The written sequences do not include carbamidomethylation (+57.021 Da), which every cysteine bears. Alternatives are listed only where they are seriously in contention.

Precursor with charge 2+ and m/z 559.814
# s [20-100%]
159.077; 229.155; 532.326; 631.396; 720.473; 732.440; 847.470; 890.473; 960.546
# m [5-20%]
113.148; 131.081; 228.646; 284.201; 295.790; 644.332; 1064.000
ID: SALDTVFRPL (very strong, 99%)
PTMs: none; Chemical formula: C51H83N13O15; Theoretical neutral mass: 1117.6132 Da; Share of listed intensity explained: 79%; Protein: Cell shape-determining protein MreC (mreC, A0A0D8FXX3); Position in protein: 50-59; Observed mass: 1117.613 Da; Residues the ladder does not order: S1-A2, F7-R8, P9-L10
Assigned peaks: 131.081: a(2), 159.077: b(2), 229.155: y(2), 532.326: y(4), 631.396: y(5), 732.440: y(6), 847.470: y(7), 890.473: b(8), 960.546: y(8)

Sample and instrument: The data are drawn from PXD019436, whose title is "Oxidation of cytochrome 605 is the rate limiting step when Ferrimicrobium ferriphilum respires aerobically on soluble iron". The sample derives from Ferrimicrobium acidiphilum DSM 19497. Recorded for this sample: strain: DSM 19497; material: cells. The proteins underwent trypsin digestion. The peptide ions were fragmented by HCD; the mass spectrometer was Orbitrap Fusion.